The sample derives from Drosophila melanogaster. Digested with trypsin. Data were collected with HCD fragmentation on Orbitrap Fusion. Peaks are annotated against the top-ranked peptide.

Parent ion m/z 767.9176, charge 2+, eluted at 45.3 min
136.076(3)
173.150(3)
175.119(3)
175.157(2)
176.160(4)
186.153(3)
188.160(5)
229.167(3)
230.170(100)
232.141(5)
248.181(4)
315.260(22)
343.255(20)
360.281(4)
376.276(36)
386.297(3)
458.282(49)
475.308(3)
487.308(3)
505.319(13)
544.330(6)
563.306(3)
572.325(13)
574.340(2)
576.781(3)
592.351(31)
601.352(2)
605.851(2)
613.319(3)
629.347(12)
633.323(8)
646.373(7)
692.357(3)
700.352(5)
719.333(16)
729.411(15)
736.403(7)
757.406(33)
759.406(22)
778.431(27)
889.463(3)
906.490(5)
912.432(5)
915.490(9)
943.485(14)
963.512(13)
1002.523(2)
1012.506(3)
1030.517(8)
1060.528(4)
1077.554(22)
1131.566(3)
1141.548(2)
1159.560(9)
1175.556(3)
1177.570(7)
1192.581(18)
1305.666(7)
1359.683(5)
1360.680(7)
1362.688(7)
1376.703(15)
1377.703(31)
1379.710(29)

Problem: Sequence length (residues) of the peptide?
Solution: It has 9 residues.

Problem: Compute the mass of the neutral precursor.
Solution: (m/z − 1.00728) × 2 = 1533.821 Da.

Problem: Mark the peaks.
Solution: y1 376.276; y2 505.319; y3 592.351; y4 778.431; y5 906.490; y6 963.512; y7 1077.554; y8 1192.581; b1 343.255; b2 458.282; b3 572.325; b4 629.347; b5 757.406; b6 943.485; b7 1030.517; b8 1159.560; y2-H2O 487.308; y3-H2O 574.340; y5-NH3 889.463; y7-NH3 1060.528; y8-NH3 1175.556; b7-H2O 1012.506; b8-H2O 1141.548; a1 315.260; a3 544.330; a4 601.352; a5 729.411; a6 915.490; a7 1002.523; a8 1131.566; prec-NH3^2 759.406; intact tag 230.170

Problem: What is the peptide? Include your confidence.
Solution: [+229.1629]-IDNGQWSEK[+229.1629]
Certainty: very strong, 99%

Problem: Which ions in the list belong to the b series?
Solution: b1, b2, b3, b4, b5, b6, b7 and b8.

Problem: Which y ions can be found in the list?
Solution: y1, y2, y3, y4, y5, y6, y7 and y8.

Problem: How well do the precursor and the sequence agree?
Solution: Theoretical m/z 767.9169; mass error +0.9 ppm.